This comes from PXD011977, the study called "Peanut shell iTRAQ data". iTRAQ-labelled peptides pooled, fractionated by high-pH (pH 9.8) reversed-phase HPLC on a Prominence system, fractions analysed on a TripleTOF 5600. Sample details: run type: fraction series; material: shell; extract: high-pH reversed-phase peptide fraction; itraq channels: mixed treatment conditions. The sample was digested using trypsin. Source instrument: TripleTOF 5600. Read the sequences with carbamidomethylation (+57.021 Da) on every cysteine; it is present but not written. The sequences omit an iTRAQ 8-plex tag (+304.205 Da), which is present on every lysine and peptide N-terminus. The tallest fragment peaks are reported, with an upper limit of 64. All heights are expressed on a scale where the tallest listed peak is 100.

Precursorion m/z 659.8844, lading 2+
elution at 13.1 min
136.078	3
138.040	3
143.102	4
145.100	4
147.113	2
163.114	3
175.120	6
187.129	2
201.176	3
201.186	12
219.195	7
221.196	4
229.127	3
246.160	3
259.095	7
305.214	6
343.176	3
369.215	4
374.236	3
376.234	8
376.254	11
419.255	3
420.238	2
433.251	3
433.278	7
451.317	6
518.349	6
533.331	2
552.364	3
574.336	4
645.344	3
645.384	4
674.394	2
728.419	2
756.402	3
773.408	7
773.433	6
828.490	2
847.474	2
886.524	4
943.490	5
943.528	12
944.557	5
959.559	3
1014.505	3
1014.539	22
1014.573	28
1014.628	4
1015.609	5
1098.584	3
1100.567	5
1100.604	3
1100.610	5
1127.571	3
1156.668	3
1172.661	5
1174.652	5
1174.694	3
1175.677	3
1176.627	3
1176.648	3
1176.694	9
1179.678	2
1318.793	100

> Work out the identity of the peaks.
175.120 y1 | 229.127 y2-NH3 | 246.160 y2 | 305.214 cleaved tag | 343.176 y3-NH3 | 376.254 b1 | 433.278 b2 | 574.336 y5 | 645.384 y6 | 728.419 b5-NH3 | 756.402 y7-NH3 | 773.433 y7 | 828.490 b6-H2O | 886.524 y8 | 943.528 y9 | 1318.793 p

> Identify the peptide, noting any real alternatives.
- AGIQATLNAR [99%]

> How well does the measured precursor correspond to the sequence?
Using the theoretical m/z of 659.8909, one obtains an error of -9.8 ppm.